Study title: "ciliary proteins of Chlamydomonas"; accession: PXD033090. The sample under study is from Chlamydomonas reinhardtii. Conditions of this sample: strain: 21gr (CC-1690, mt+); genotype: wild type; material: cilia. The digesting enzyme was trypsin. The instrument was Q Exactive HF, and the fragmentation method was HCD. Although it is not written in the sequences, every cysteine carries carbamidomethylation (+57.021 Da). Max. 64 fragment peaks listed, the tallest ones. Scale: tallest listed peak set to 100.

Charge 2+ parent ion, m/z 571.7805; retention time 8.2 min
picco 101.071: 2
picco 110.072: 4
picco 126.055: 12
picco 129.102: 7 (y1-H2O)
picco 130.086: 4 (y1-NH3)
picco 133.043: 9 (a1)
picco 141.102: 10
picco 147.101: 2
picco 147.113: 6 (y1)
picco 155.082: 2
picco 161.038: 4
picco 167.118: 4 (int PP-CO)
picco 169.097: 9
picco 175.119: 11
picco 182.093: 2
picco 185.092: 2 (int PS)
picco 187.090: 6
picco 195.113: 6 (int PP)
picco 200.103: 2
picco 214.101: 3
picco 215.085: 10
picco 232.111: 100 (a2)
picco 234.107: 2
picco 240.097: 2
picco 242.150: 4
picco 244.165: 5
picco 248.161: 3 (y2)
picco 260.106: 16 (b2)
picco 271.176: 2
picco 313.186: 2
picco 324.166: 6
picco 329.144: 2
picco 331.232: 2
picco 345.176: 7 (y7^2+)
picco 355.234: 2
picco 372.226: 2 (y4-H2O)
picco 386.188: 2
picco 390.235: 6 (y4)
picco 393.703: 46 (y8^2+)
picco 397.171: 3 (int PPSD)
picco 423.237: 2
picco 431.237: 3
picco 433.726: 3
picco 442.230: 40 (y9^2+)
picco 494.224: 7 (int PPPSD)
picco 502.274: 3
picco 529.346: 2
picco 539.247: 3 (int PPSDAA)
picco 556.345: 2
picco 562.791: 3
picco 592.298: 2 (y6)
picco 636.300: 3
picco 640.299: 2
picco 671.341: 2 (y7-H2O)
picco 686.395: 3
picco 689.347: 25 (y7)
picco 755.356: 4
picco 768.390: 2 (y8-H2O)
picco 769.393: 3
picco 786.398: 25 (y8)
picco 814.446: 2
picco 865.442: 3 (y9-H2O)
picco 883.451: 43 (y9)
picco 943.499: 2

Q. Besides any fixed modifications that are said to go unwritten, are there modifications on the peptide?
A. No, none to report.

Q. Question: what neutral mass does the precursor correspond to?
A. From (m/z − 1.00728) × 2 we get 1141.546 Da.

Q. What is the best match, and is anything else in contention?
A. CVPPPSDAATK, probability 0.99

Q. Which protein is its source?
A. AAA+ ATPase domain-containing protein (CHLRE_14g627576v5, A0A2K3CYE9), residues 2282 to 2292.

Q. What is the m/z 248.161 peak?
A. m/z 248.161, ion y2, the last 2 residues (TK), charge 1+.